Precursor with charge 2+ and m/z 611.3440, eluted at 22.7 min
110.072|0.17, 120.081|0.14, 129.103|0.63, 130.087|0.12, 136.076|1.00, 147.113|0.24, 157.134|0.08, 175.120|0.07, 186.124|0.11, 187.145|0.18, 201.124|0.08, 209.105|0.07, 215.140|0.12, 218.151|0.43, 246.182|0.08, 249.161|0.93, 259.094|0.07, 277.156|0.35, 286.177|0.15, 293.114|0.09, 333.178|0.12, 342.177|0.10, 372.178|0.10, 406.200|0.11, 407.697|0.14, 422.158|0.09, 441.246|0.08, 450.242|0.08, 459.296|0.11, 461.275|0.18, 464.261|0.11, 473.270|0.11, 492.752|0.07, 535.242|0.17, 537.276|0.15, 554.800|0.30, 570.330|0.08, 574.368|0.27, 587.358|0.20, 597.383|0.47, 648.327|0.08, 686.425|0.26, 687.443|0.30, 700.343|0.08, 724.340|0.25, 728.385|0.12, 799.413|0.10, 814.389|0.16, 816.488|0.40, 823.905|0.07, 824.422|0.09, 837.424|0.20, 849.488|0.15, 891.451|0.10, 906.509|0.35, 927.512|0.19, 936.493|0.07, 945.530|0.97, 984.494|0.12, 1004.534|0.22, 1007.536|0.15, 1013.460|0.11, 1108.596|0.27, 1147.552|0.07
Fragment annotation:
- 129.103: y1-H2O
- 130.087: y1-NH3
- 136.076: immonium Y
- 147.113: y1
- 201.124: y2-NH3
- 218.151: y2
- 249.161: a2
- 259.094: internal EE
- 277.156: b2
- 293.114: internal YE
- 333.178: y3
- 372.178: internal EEI
- 406.200: b3
- 422.158: internal YEE
- 461.275: y4
- 464.261: y8-H2O++
- 473.270: y8++
- 535.242: b4
- 554.800: y9++
- 648.327: b5
- 687.443: y6
- 816.488: y7
- 927.512: y8-H2O
- 945.530: y8
- 1004.534: b8
- 1108.596: y9
Peptide: LYEEILKDAK
Estimated probability: 0.99
Modified residues: none
Calculated monoisotopic mass: 1220.6653 Da
Precursor mass error: +6.7 ppm
Backbone bonds with an ion: 9 of 9
From protein: Phosphoglycerate kinase (pgk, P62423)
Location: 317-326
Protein's organism: Methanococcus maripaludis
Measured neutral mass: 1220.673 Da
Order not shown by the fragments: none
Likely interfering peptide: GKVDHYNLGYVQNVVK, 3+, precursor 611.66. Ions: b2 186.124, y2 246.182, y4 459.296, b5 537.276, y5 587.358, y6 686.425, b6 700.343, b7 814.389, y7 849.488, y8 906.509, b9 984.494, b10 1147.552

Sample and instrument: The study's record names Nitratidesulfovibrio vulgaris str. Hildenborough and Methanococcus maripaludis S2. Recorded for this sample: material: whole cells; medium: CCMA medium, anaerobic, 37 °C; time: stationary phase. The enzyme used for digestion was trypsin. Spectra were recorded on Orbitrap Exploris 480 using HCD fragmentation.